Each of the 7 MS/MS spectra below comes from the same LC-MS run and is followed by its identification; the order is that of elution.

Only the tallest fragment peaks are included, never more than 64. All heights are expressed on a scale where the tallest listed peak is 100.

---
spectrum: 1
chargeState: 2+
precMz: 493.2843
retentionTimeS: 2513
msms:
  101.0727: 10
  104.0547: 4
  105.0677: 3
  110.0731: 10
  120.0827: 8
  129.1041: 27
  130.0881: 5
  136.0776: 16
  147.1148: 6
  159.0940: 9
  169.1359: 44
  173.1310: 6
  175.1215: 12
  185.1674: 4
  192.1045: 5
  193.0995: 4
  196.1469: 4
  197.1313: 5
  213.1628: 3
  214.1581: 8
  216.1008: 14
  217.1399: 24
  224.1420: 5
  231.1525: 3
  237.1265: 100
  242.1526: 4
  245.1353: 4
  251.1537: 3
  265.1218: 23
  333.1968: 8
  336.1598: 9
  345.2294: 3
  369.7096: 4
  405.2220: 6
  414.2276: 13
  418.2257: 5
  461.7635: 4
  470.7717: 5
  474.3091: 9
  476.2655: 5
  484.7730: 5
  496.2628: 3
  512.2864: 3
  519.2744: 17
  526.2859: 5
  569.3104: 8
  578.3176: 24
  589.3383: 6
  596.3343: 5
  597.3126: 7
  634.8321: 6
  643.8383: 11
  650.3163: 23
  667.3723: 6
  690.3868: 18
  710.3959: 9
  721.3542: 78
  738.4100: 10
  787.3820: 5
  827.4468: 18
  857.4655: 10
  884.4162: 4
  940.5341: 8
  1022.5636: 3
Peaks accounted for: {"y1 +K": 147.11, "y2 +W": 333.20, "y3 +Y": 496.26, "y4 +T": 597.31, "y5 +I": 710.40, "y6 +F": 857.47, "y1-H2O": 129.10, "y1-NH3": 130.09, "prec-NH3++": 484.77, "immonium F": 120.08, "immonium Y": 136.08, "immonium W": 159.09}
Shortlist:
1. KFITYWK [90%]
Probable second peptide in the scan: TYAMTGWR (2+, m/z 493.24): y1 175.12, b2 265.12, b3 336.16, y3 418.23, y4 519.27, y5 650.32, y6 721.35, y7 884.42

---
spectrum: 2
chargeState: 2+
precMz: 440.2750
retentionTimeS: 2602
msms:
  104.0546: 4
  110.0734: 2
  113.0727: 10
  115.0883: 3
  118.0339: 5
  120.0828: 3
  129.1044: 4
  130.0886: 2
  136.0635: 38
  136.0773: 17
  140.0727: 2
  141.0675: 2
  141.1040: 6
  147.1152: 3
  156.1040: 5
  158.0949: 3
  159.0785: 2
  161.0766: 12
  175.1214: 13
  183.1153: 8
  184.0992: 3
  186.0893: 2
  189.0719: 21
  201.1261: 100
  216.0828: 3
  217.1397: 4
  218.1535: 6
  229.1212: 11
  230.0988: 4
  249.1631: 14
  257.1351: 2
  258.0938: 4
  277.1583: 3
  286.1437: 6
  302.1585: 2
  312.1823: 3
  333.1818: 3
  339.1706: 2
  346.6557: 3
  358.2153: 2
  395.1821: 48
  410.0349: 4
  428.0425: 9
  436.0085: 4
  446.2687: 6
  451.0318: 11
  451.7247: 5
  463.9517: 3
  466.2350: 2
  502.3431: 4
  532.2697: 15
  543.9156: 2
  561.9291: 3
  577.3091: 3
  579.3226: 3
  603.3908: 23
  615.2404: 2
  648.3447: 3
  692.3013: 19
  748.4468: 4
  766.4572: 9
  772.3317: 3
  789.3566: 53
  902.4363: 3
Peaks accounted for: {"y1 +R": 175.12, "y4 +TLI": 502.34, "y5 +T": 603.39, "y6 +Y": 766.46, "b2 +IY": 277.16, "y1-NH3": 158.09, "y6-H2O": 748.45, "a2": 249.16, "immonium Y": 136.08}
Shortlist:
1. IYTTLIR [95%]
Probable second peptide in the scan: DLGMLPC[Carbamidomethyl]GYHR (3+, m/z 440.21): b2 229.12, b3 286.14, y2 312.18, y4 532.27, y5 692.30, y6 789.36

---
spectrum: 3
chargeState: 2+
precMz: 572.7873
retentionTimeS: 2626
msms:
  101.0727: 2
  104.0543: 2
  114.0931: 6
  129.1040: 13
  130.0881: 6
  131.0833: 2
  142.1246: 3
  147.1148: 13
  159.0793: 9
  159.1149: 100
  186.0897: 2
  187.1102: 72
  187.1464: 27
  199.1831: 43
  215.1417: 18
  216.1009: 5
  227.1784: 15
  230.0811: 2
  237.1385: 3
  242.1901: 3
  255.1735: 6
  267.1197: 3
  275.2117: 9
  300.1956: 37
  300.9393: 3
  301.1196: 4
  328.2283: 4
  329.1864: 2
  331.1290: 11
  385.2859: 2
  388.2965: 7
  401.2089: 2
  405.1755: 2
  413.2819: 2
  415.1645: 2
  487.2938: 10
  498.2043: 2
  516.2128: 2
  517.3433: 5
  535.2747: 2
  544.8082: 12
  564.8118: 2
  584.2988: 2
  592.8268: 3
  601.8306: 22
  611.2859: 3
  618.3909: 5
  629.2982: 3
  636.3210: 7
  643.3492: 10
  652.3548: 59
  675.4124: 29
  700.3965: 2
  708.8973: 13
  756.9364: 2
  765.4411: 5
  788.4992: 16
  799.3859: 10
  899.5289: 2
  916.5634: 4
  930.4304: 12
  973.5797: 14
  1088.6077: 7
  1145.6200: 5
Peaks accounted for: {"y4": 535.27, "y5 +T": 636.32, "y6 +Y": 799.39, "y7 +M": 930.43, "b2 +TL": 215.14, "a2": 187.15, "immonium M": 104.05}
Shortlist:
1. TLMYTIC[Carbamidomethyl]SR [90%]

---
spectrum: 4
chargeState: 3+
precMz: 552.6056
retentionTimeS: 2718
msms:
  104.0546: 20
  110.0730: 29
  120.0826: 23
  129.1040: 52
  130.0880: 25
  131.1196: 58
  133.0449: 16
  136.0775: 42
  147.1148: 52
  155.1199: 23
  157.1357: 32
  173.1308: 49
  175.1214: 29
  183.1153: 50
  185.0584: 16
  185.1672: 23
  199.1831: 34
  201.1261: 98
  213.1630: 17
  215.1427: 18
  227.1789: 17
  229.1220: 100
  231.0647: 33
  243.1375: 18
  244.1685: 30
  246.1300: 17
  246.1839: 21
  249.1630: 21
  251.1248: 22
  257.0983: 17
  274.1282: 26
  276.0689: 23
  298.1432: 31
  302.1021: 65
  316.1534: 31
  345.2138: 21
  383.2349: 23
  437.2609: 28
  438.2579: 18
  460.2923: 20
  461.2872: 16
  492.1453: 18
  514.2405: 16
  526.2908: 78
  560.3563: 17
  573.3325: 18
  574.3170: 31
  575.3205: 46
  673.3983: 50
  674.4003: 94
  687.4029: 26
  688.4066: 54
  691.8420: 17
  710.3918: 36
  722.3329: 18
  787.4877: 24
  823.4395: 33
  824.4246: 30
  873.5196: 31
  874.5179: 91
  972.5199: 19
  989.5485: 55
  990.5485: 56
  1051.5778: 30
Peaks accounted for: {"y1 +K": 147.11, "y2 +P": 244.17, "y3 +T": 345.21, "y5 +ID": 573.33, "y6 +H": 710.39, "y9 +PML": 1051.58, "y9++": 526.29, "y12++ +DTD": 691.84, "b2 +LC[Carbamidomethyl]": 274.13, "y1-H2O": 129.10, "y1-NH3": 130.09, "a2": 246.13, "immonium M": 104.05, "immonium H": 110.07, "immonium C(cam)": 133.04}
Shortlist:
1. LC[Carbamidomethyl]DTDPMLHIDTPK [99%]

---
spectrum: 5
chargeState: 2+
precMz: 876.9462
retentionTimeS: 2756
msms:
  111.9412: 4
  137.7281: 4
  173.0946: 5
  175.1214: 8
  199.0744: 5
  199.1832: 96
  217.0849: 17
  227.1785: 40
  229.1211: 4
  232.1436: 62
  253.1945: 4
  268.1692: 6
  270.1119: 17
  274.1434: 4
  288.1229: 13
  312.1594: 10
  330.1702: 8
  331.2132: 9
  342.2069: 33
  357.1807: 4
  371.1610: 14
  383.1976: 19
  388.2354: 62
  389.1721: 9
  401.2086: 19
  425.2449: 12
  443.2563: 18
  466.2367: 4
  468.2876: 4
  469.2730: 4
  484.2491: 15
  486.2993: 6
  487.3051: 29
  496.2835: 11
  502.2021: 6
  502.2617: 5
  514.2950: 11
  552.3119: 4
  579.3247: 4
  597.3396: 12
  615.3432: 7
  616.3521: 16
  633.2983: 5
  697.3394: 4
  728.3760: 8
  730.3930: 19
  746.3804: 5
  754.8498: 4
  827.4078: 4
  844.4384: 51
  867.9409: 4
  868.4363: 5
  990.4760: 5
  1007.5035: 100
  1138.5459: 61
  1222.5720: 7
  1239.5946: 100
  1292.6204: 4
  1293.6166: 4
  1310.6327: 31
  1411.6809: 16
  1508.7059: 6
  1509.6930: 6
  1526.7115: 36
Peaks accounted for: {"y1 +R": 175.12, "y2 +G": 232.14, "y3 +V": 331.21, "y4 +G": 388.24, "y5 +V": 487.31, "y6 +E": 616.35, "y7 +N": 730.39, "y8 +N": 844.44, "y9 +Y": 1007.50, "y10 +M": 1138.55, "y11 +T": 1239.59, "y12 +A": 1310.63, "y13 +T": 1411.68, "y14 +D": 1526.71, "b2 +LI": 227.18, "b3 +D": 342.21, "b4 +T": 443.26, "b5 +A": 514.30, "b6 +T": 615.34, "b7 +M": 746.38, "y8-NH3": 827.41, "y9-NH3": 990.48, "y11-NH3": 1222.57, "y12-H2O": 1292.62, "y12-NH3": 1293.62, "y13-H2O++": 697.34, "y14-H2O": 1508.71, "y14-NH3": 1509.69, "y14-H2O++": 754.85, "b4-H2O": 425.24, "b5-H2O": 496.28, "b7-H2O": 728.38, "a2": 199.18, "a5": 486.30, "prec-H2O++": 867.94, "prec-NH3++": 868.44, "int. TA": 173.09, "int. DT-H2O": 199.07, "int. DT": 217.08, "int. ID": 229.12, "int. DTA-H2O": 270.11, "int. TAT": 274.14, "int. DTA": 288.12, "int. IDT-H2O": 312.16, "int. IDT": 330.17, "int. DTAT": 389.17, "int. IDTA": 401.21}
Shortlist:
1. LIDTATMYNNEVGVGR [99%]

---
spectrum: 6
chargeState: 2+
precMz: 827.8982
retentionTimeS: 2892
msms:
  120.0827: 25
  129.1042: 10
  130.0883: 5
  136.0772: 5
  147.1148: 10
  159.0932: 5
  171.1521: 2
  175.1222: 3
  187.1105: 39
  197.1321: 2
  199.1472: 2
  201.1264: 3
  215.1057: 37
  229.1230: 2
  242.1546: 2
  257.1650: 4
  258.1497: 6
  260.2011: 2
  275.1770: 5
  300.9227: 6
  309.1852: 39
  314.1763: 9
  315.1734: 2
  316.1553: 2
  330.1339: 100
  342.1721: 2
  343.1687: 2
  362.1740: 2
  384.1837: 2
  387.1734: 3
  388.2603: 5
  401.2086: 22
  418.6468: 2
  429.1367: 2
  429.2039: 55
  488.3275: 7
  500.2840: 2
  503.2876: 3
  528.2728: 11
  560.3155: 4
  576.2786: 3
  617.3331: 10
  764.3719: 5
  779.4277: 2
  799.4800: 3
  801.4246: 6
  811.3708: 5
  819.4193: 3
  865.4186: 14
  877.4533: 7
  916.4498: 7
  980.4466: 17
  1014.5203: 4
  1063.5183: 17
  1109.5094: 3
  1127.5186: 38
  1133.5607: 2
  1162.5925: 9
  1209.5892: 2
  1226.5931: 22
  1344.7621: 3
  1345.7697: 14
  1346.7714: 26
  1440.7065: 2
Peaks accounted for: {"y1 +K": 147.11, "y2 +Q": 275.18, "y3 +I": 388.26, "y4 +D": 503.29, "y5 +G": 560.32, "y6 +G": 617.33, "y7 +M[Oxidation]": 764.37, "y8 +T": 865.42, "y9 +D": 980.45, "y10 +F": 1127.52, "y11 +V": 1226.59, "b2 +DV": 215.11, "b3 +D": 330.13, "b4 +V": 429.20, "b5 +V": 528.27, "y1-H2O": 129.10, "y1-NH3": 130.09, "y2-H2O": 257.17, "y2-NH3": 258.15, "y8-CH4SO": 801.42, "y9-CH4SO": 916.45, "y10-CH4SO": 1063.52, "y10-H2O": 1109.51, "y11-CH4SO": 1162.59, "a2": 187.11, "a4": 401.21, "int. VV-CO": 171.15, "int. VV": 199.15, "int. DI-CO": 201.13, "int. DI": 229.12, "int. IQ": 242.15, "int. VDV": 314.18, "int. GGDI": 343.17, "int. VFD": 362.17, "immonium F": 120.08}
Shortlist:
1. DVDVVFDTM[Oxidation]GGDIQK [99%]

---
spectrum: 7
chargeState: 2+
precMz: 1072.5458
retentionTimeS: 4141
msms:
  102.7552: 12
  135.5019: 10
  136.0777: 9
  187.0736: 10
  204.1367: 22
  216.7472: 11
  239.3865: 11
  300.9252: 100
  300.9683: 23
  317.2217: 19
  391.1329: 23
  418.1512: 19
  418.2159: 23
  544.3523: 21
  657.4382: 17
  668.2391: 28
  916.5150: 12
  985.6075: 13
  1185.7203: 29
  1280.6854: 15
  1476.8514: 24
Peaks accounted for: {"y2 +GK": 204.14, "y3 +L": 317.22, "y5 +NL": 544.35, "y6 +I": 657.44, "y9 +TNI": 985.61, "y11 +SL": 1185.72, "y13 +YQ": 1476.85, "b3 +M[Oxidation]DQ": 391.13, "b5 +NY": 668.24, "immonium Y": 136.08}
Shortlist:
1. M[Oxidation]DQNYYQSLTNIINLLGK [90%]

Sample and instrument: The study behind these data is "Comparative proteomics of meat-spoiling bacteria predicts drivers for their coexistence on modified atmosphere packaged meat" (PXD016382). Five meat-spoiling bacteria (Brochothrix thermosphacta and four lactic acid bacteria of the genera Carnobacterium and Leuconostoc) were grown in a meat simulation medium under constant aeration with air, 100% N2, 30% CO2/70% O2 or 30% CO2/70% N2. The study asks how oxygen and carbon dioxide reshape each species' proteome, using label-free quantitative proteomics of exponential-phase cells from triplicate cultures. For digestion, trypsin was used. Setup: Q Exactive HF-X, HCD.